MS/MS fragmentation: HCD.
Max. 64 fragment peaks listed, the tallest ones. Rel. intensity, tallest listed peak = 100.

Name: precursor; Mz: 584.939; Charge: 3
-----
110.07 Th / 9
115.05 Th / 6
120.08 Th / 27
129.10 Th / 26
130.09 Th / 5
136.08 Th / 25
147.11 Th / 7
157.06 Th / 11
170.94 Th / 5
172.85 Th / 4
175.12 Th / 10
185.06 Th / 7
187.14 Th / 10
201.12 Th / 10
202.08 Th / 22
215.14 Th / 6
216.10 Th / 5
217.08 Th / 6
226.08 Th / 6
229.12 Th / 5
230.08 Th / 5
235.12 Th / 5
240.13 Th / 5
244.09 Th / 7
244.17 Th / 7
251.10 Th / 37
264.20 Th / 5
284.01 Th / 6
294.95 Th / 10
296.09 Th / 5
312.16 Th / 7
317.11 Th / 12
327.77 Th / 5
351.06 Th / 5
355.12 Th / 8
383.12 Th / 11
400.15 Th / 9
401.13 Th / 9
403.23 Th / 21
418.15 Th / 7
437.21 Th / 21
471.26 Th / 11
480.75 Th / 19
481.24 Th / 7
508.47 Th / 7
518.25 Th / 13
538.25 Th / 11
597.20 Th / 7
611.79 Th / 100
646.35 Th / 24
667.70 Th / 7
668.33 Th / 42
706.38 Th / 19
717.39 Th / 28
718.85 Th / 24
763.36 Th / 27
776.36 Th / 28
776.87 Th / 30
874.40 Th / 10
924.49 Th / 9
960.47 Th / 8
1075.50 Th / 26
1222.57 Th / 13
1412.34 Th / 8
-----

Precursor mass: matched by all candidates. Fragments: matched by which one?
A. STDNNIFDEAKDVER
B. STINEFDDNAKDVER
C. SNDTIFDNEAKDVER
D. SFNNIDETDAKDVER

Candidate C.

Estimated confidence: 99%
What each peak is: 175.12: y_1 | 403.23: y_3 | 518.25: y_4 | 646.35: y_5 | 717.39: y_6 | 960.47: y_8 | 480.75: y_8^2 | 1075.50: y_9 | 538.25: y_9^2 | 1222.57: y_10 | 611.79: y_10^2 | 668.33: y_11^2 | 718.85: y_12^2 | 776.36: y_13^2 | 202.08: b_2 | 317.11: b_3 | 418.15: b_4 | 185.06: b_2-NH3 | 400.15: b_4-H2O | 401.13: b_4-NH3 | 187.14: int(TI-CO) | 201.12: int(VE-CO) | 215.14: int(TI) | 216.10: int(NE-CO) | 217.08: int(DT) | 226.08: int(NE-H2O) | 229.12: int(VE) | 230.08: int(ND) | 244.09: int(NE) | 120.08: F immonium | 776.87: y_13^2 13C